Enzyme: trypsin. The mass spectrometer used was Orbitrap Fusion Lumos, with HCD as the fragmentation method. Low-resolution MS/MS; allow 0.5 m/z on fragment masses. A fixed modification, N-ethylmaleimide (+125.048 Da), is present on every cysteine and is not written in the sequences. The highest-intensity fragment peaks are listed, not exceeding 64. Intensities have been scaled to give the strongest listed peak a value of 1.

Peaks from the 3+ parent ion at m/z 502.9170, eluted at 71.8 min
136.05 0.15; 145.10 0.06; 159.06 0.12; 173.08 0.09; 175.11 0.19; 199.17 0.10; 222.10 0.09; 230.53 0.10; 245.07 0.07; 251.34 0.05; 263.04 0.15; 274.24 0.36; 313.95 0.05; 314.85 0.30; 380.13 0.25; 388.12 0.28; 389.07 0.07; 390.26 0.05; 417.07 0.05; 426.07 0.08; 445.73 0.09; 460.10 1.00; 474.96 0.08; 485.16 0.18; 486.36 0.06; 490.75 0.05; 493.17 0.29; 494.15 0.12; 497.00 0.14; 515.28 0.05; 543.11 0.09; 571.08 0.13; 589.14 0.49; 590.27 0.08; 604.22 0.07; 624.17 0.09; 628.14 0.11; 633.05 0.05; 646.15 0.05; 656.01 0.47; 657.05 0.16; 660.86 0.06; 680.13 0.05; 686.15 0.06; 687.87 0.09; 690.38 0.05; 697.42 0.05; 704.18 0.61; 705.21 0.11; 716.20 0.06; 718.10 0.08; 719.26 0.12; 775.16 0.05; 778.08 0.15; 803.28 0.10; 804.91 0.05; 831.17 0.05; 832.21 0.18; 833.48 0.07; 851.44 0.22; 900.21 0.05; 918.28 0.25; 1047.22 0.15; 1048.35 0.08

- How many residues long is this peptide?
  Number of residues: 11.

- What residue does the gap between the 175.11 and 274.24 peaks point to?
  Subtraction gives 99.13, which matches the residue mass of valine (V) (99.07).

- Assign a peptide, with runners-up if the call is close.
  #1 IEHLYFDEWVR, probability 99%

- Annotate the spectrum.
  460.10 y3+
704.18 y5+
589.14 y4+
656.01 b5+
274.24 y2+
493.17 b4+
918.28 b7+
380.13 b3+
851.44 y6+
175.11 y1+
657.05 b5+ isotope
1047.22 b8+
136.05 immonium Y
497.00 prec-H2O+++
571.08 y4-H2O+
159.06 immonium W
494.15 b4+ isotope
705.21 y5+ isotope
230.53 y3++
803.28 b6+
590.27 y4+ isotope
426.07 y6++
1048.35 b8+ isotope
686.15 y5-H2O+
515.28 b8-H2O++
697.42 y10++
900.21 b7-H2O+
417.07 y6-H2O++